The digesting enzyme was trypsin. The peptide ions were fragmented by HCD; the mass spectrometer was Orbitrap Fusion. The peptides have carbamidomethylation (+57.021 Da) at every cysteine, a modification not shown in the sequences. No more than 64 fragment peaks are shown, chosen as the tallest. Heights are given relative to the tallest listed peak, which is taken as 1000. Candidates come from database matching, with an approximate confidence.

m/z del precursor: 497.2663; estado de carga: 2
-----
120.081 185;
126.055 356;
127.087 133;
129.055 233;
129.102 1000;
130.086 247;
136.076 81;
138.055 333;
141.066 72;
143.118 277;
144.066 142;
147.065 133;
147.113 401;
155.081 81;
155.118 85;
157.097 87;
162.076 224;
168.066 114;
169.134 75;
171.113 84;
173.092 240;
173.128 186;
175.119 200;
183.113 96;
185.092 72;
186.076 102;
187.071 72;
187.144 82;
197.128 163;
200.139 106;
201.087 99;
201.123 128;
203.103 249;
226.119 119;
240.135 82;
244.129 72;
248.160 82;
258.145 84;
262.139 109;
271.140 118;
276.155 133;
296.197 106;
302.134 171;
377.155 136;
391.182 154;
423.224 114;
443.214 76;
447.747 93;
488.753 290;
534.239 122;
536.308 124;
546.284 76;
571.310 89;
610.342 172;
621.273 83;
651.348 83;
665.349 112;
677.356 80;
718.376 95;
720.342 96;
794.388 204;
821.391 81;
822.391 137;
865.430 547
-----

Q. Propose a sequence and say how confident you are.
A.
- KAEEIFEK (confidence 99%)

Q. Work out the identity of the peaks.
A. 147.113 y1; 276.155 y2; 423.224 y3; 536.308 y4; 665.349 y5; 794.388 y6; 865.430 y7; 200.139 b2; 571.310 b5; 718.376 b6; 129.102 y1-H2O; 130.086 y1-NH3; 258.145 y2-H2O; 183.113 b2-NH3; 488.753 parent-NH3(2+); 443.214 int(AEEI); 120.081 F immonium

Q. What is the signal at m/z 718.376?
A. mz=718.376; ion=b6; description=the first 6 residues (KAEEIF), charge 1+